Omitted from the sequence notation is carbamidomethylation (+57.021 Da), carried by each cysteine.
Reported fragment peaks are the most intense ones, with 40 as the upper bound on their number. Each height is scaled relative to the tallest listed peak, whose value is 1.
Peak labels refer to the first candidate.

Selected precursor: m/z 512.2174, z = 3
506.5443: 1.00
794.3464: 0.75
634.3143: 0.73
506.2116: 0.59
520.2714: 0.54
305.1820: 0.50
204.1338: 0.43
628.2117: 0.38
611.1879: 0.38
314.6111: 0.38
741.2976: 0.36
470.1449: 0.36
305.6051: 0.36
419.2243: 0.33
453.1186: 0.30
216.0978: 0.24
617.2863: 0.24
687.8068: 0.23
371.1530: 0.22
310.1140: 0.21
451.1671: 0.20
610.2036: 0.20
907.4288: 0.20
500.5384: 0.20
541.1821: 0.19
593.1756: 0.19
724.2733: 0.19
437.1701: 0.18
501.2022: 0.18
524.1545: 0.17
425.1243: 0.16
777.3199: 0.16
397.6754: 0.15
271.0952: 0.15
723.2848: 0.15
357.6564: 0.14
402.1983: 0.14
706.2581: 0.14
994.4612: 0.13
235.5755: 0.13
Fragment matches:
- 204.1338: y2
- 305.1820: y3
- 419.2243: y4
- 520.2714: y5
- 634.3143: y6
- 794.3464: y7
- 397.6754: y7++
- 907.4288: y8
- 994.4612: y9
- 687.8068: y13++
- 470.1449: b4
- 235.5755: b4++
- 541.1821: b5
- 271.0952: b5++
- 628.2117: b6
- 314.6111: b6++
- 741.2976: b7
- 371.1530: b7++
- 451.1671: b8++
- 402.1983: y4-NH3
- 617.2863: y6-NH3
- 777.3199: y7-NH3
- 453.1186: b4-NH3
- 524.1545: b5-NH3
- 610.2036: b6-H2O
- 611.1879: b6-NH3
- 305.6051: b6-H2O++
- 723.2848: b7-H2O
- 724.2733: b7-NH3
- 506.2116: precursor-H2O+++
- 506.5443: precursor-NH3+++
- 216.0978: internal NT
- 310.1140: internal N(+0.98)GH
Shortlist: {"CN(+0.98)GHASLCNTNTGK": "high"}
Molecular formula: C58H95N21O24S2
Error: +0.2 ppm
Explained intensity: 90%
Bond coverage: 10 of 13
Observed mass: 1533.630 Da

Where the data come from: Sample conditions: material: plasma. Proteolysis: trypsin. Precursors were fragmented using HCD.